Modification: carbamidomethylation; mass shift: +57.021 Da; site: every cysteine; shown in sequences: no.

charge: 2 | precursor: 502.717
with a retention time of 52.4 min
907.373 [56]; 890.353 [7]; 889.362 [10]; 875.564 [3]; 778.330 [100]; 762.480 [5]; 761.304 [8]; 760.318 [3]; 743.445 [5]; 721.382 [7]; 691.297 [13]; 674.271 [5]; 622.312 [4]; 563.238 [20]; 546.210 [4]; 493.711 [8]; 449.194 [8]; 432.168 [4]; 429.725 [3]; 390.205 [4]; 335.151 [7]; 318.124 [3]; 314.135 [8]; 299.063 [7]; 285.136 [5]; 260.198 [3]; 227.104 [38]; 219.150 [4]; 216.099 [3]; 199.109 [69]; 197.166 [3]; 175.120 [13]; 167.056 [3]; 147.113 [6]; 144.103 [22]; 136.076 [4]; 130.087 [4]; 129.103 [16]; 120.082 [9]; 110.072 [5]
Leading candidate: PESQNNCR
Probability: 99%
Runners-up: none close
Modified residues: only the fixed ones | Share of listed intensity explained: 76% | Protein: Stimulator of interferon genes protein (STING1, Q86WV6) | Position in protein: 303-310 | Specificity: one end was not made by the enzyme | Residues whose order the peaks leave open: none
Annotation: 175.120 (y1), 335.151 (y2), 449.194 (y3), 563.238 (y4), 691.297 (y5), 778.330 (y6), 907.373 (y7), 227.104 (b2), 314.135 (b3), 318.124 (y2-NH3), 432.168 (y3-NH3), 546.210 (y4-NH3), 674.271 (y5-NH3), 760.318 (y6-H2O), 761.304 (y6-NH3), 889.362 (y7-H2O), 890.353 (y7-NH3), 199.109 (a2), 493.711 (p-H2O++), 216.099 (SQ internal)

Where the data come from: The origin of the sample is Homo sapiens. Protease for the digest: trypsin. The spectra come from Q Exactive, and fragmentation was by HCD.